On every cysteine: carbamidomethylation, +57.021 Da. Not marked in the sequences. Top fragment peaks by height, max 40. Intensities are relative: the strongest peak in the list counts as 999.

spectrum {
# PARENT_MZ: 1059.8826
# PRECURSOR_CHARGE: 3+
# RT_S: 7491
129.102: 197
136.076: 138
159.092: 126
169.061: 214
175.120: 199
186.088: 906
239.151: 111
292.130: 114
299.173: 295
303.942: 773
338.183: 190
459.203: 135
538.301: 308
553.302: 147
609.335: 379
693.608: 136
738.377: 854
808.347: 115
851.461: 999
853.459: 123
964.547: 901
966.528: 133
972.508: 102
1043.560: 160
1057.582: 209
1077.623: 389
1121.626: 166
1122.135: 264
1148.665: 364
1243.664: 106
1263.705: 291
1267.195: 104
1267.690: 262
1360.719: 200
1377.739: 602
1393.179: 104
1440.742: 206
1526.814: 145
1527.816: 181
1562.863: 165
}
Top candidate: GQICWYQKPGIGLDAINDALLLEASIYR - 99%
Modified residues: only the fixed ones | Chemical formula: C144H225N37O42S | Calculated monoisotopic mass: 3176.6329 Da | Explained intensity: 77% | Organism: Mus musculus | Measured neutral mass: 3176.626 Da | Stretches of unproven order: G1-Q2, P9-I16, S25-I26
Matched peaks: 136.076: immonium Y, 159.092: immonium W, 169.061: b2-NH3, 175.120: y1, 186.088: b2, 292.130: internal YQ, 299.173: b3, 338.183: y2, 459.203: b4, 538.301: y4, 553.302: internal PGIGLD, 609.335: y5, 738.377: y6, 808.347: b6, 851.461: y7, 964.547: y8, 1057.582: y20²⁺, 1077.623: y9, 1121.626: y21²⁺, 1122.135: y21²⁺+i, 1148.665: y10, 1263.705: y11, 1267.195: y23²⁺, 1267.690: y23²⁺+i, 1360.719: y12-NH3, 1377.739: y12

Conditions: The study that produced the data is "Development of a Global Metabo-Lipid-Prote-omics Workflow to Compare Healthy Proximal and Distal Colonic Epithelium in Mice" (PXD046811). organism=Mus musculus. Experimental condition: genotype: wild type; health: healthy. The digesting enzyme was trypsin. Instrument used: Q Exactive HF-X. Fragmentation used: HCD.